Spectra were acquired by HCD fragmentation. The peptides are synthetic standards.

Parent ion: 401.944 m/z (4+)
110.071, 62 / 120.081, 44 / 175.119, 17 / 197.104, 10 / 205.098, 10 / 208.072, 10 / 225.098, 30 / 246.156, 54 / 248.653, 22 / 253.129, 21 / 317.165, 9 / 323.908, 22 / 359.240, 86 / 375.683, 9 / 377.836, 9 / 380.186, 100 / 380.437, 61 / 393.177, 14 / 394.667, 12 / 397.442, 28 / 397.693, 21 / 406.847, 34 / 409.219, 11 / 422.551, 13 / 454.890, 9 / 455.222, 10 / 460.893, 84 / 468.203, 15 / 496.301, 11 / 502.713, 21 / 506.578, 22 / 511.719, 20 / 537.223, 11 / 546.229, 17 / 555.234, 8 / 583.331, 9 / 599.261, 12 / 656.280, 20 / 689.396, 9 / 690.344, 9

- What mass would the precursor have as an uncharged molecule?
  Applying (m/z − 1.00728) × 4 yields 1603.747 Da.

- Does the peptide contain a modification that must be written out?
  No.

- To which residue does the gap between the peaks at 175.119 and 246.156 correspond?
  Measured gap 71.037 versus residue mass 71.037: a match to alanine (A).

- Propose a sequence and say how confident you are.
  SHDRYEFSSHIAR, probability 0.99

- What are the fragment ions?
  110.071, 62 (immonium H) / 120.081, 44 (immonium F) / 175.119, 17 (y1) / 197.104, 10 (a2) / 205.098, 10 (unassigned) / 208.072, 10 (unassigned) / 225.098, 30 (b2) / 246.156, 54 (y2) / 248.653, 22 (y4++) / 253.129, 21 (unassigned) / 317.165, 9 (y10++++) / 323.908, 22 (unassigned) / 359.240, 86 (y3) / 375.683, 9 (unassigned) / 377.836, 9 (unassigned) / 380.186, 100 (y12++++) / 380.437, 61 (y12++++ iso1) / 393.177, 14 (unassigned) / 394.667, 12 (b6++) / 397.442, 28 (precursor-H2O++++) / 397.693, 21 (precursor-H2O++++ iso1) / 406.847, 34 (unassigned) / 409.219, 11 (y7++) / 422.551, 13 (y10+++) / 454.890, 9 (unassigned) / 455.222, 10 (unassigned) / 460.893, 84 (y11+++) / 468.203, 15 (b7++) / 496.301, 11 (y4) / 502.713, 21 (b8-H2O++) / 506.578, 22 (y12+++) / 511.719, 20 (b8++) / 537.223, 11 (unassigned) / 546.229, 17 (b9-H2O++) / 555.234, 8 (b9++) / 583.331, 9 (y5) / 599.261, 12 (unassigned) / 656.280, 20 (unassigned) / 689.396, 9 (unassigned) / 690.344, 9 (unassigned)